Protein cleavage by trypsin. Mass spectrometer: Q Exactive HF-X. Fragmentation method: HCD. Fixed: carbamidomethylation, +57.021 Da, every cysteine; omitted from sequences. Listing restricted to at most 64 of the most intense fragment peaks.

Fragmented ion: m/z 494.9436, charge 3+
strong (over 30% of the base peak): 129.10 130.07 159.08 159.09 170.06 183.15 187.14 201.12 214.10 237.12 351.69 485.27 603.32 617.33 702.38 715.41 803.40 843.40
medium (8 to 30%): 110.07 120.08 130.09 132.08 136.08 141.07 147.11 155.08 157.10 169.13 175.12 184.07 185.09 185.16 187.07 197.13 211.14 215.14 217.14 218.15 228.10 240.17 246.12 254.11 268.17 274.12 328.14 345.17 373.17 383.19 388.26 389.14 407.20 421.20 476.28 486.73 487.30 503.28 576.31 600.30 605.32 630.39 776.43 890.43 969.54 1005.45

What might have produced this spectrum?
- GEITLPGLPEK(gg)SK [0.99]

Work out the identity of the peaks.
- 129.10: y1-H2O
- 130.09: y1-NH3
- 147.11: y1
- 159.08: a2
- 187.07: b2
- 268.17: internal LPG
- 351.69: y5(2+)
- 383.19: b4-H2O
- 476.28: y3
- 485.27: y8(2+)
- 605.32: y4
- 702.38: y5
- 969.54: y8